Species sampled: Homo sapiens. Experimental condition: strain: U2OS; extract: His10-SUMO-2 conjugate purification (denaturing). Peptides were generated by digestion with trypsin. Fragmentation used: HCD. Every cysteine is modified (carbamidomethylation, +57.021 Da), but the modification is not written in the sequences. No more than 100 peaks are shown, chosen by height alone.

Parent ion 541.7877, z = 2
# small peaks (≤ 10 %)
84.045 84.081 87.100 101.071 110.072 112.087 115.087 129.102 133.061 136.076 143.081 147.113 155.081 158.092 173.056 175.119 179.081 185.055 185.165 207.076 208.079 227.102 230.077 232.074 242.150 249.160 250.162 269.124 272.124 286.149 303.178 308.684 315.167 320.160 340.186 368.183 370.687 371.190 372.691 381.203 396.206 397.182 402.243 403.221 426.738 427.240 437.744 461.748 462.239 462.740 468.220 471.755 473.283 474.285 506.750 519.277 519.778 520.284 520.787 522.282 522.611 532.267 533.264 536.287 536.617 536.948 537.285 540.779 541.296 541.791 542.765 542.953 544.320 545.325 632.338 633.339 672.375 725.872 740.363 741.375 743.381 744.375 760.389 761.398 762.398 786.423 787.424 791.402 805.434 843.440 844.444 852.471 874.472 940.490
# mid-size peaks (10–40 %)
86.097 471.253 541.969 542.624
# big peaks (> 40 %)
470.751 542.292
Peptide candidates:
#1 [Carbamyl]-VPGNQAAVQR | 99%
PTMs: carbamylation on the N-terminus | Molecular formula: C44H75N17O15 | Calculated mass: 1081.5629 Da | Explained intensity: 37% | From protein: Chromodomain-helicase-DNA-binding protein 8 (CHD8, Q9HCK8) | Protein positions: 228-237 | Neutral mass: 1081.561 Da
Fragment matches: 84.045 -> immonium Q-NH3; 101.071 -> immonium Q; 112.087 -> immonium R-NH3; 115.087 -> a(1); 143.081 -> b(1); 155.081 -> int PG; 158.092 -> y(1)-NH3; 175.119 -> y(1); 242.150 -> int AAV; 269.124 -> int PGN; 286.149 -> y(2)-NH3; 303.178 -> y(2); 397.182 -> int PGNQ; 402.243 -> y(3); 462.239 -> y(9)-NH3++; 462.740 -> y(9)-NH3++ 13C; 468.220 -> int PGNQA; 470.751 -> y(9)++; 471.253 -> y(9)++ 13C; 471.755 -> y(9)++ 13C2; 473.283 -> y(4); 474.285 -> y(4) 13C; 541.791 -> precursor++; 544.320 -> y(5); 545.325 -> y(5) 13C; 672.375 -> y(6); 786.423 -> y(7); 787.424 -> y(7) 13C; 843.440 -> y(8); 844.444 -> y(8) 13C; 940.490 -> y(9)